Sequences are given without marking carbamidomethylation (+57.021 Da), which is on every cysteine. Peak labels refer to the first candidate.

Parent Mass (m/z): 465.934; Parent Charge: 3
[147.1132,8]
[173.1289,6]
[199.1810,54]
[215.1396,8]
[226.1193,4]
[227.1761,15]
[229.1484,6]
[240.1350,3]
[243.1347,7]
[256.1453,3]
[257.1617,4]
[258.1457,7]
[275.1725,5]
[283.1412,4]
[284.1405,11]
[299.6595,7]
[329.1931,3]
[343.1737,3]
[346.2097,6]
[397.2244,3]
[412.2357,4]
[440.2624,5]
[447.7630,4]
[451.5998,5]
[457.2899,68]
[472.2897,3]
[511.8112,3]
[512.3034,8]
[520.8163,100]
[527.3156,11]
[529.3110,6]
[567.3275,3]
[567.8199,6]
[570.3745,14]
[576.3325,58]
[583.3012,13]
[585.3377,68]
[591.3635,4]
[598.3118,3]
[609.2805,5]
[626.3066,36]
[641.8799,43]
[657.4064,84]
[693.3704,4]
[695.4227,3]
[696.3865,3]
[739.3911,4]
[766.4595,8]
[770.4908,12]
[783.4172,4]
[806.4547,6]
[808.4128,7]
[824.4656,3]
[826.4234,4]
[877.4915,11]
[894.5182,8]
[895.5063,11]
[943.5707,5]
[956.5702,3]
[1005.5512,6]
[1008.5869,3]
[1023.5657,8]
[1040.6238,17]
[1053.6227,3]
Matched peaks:
* 657.4064 = y6
* 457.2899 = y4
* 626.3066 = b5
* 570.3745 = y5
* 770.4908 = y7
* 527.3156 = y9^2
* 147.1132 = y1
* 808.4128 = b7-H2O
* 229.1484 = y4^2
* 609.2805 = b5-NH3
* 440.2624 = y4-NH3
* 826.4234 = b7
* 739.3911 = b6
* 591.3635 = y10^2
* 412.2357 = internal KPW
* 1053.6227 = y9
* 598.3118 = a5
* 397.2244 = internal PWI
* 956.5702 = y8
* 343.1737 = b3
Matches:
#1 (carb)-GNKPWISLPRGK [75%]

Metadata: Organisms in this study: Homo sapiens and Mus musculus. Sample details: genotype: JMJD5 wild type. The enzyme used for digestion was trypsin. The instrument was Orbitrap Fusion Lumos, and the fragmentation method was HCD.